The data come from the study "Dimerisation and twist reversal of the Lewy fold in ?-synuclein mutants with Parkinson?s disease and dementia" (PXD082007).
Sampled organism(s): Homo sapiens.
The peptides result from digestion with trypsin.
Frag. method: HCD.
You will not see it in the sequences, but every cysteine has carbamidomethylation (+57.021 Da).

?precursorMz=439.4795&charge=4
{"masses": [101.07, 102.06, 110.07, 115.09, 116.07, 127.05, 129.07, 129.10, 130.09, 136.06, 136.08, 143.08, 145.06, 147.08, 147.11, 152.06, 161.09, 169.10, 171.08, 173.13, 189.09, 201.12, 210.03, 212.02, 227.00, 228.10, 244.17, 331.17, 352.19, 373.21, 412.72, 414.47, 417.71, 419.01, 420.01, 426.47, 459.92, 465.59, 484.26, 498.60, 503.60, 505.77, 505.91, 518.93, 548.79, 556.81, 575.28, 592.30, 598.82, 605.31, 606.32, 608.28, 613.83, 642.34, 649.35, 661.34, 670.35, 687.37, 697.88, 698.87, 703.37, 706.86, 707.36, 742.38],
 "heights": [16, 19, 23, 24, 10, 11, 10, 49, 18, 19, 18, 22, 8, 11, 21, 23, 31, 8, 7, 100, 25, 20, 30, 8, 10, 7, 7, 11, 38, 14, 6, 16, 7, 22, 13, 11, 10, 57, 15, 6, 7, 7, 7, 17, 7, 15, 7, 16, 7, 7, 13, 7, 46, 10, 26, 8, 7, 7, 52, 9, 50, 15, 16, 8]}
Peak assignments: 147.11 [y1]; 606.32 [y5]; 703.37 [y6]; 352.19 [y6^2]; 598.82 [y10^2]; 642.34 [y11^2]; 706.86 [y12^2]; 742.38 [y13^2]; 518.93 [y14^3]; 201.12 [b2]; 129.10 [y1-H2O]; 130.09 [y1-NH3]; 173.13 [a2]; 244.17 [a3]; 331.17 [internal SSR]; 102.06 [imm(E)]; 110.07 [imm(H)]; 707.36 [y12^2 iso1]
Top candidate: TVAAESHEKVPSSREK
Estimated probability: 99%
Runners-up: -
Elemental formula: C73H123N23O27 | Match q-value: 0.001 | Protein: Unconventional myosin-IXb (MYO9B, Q13459) | Residues: 1132-1147 | Precursor neutral mass: 1753.889 Da | Order not shown by the fragments: T1-V2, H7-V10, S12-E15